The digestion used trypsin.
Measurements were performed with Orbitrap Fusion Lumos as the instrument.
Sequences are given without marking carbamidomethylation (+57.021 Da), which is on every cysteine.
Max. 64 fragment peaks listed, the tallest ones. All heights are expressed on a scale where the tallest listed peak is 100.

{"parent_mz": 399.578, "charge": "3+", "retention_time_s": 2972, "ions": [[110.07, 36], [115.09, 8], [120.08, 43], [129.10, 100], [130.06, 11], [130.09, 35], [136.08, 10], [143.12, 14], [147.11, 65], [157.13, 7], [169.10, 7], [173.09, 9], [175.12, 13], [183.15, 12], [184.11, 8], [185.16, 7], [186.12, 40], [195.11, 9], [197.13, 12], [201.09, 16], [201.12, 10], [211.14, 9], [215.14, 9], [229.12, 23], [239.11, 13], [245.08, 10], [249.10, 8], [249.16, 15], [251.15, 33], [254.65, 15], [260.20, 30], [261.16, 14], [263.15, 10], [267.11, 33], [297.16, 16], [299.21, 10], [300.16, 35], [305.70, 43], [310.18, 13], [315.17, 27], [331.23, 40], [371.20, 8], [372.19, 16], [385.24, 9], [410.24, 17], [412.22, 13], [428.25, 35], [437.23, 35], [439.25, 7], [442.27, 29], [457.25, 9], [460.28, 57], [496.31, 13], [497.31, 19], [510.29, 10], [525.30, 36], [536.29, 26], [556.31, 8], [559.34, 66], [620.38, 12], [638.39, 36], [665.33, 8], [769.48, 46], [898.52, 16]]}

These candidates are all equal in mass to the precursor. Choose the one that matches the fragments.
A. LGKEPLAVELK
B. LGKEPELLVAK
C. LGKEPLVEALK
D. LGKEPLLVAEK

Answer: C
Matched fragment ions of the b and y series: 11 for A, 8 for B, 13 for C and 10 for D.

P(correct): 0.99
Fragment ions: 147.11 is y1; 260.20 is y2; 331.23 is y3; 460.28 is y4; 559.34 is y5; 769.48 is y7; 385.24 is y7^2; 898.52 is y8; 299.21 is b3; 428.25 is b4; 525.30 is b5; 263.15 is b5^2; 638.39 is b6; 129.10 is y1-H2O; 130.09 is y1-NH3; 442.27 is y4-H2O; 410.24 is b4-H2O; 620.38 is b6-H2O; 143.12 is a2; 497.31 is a5; 297.16 is int GKE-H2O; 300.16 is int VEA; 315.17 is int GKE; 412.22 is int GKEP; 439.25 is int EPLV; 510.29 is int PLVEA